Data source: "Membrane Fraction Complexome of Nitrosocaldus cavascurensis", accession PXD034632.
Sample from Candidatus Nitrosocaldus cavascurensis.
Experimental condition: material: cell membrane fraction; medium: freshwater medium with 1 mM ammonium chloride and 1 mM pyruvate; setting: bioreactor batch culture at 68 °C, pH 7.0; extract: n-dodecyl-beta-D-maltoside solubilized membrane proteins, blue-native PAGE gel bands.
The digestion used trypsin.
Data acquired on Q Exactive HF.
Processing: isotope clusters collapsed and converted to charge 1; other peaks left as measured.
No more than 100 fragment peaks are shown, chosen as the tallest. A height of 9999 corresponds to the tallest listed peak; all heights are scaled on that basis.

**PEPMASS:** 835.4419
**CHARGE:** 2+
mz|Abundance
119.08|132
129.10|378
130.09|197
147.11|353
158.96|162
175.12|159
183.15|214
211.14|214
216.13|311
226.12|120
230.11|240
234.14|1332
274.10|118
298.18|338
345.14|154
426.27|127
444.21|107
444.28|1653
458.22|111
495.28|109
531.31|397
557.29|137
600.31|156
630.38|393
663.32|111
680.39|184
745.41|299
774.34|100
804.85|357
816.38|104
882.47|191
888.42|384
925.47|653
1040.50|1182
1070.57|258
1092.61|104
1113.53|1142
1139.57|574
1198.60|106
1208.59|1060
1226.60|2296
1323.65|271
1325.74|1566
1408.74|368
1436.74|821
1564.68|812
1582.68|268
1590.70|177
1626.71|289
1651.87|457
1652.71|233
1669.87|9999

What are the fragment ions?
129.10	y1-18
130.09	y1-17
147.11	y1
183.15	internal PL-28
211.14	internal PL
216.13	y2-18
230.11	b2
234.14	y2
298.18	internal SPL
345.14	b3
426.27	y4-18
444.21	b4
444.28	y4
531.31	y5
600.31	b5
630.38	y6
745.41	y7
925.47	b8
1040.50	b9
1070.57	y10
1139.57	b10
1198.60	a11
1208.59	b11-18
1226.60	b11
1323.65	b12
1325.74	y12
1408.74	a13
1436.74	b13
1669.87	precursor

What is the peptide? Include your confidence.
TQDVRPLDDVSPLSK, confident

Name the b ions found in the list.
b2, b3, b4, b5, b8, b9, b10, b11, b12 and b13.

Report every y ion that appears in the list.
y1, y2, y4, y5, y6, y7, y10 and y12.

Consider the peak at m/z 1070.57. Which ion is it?
That's y10 at m/z 1070.57, in other words the last 10 residues (PLDDVSPLSK), charge 1+.

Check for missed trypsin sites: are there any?
None were missed.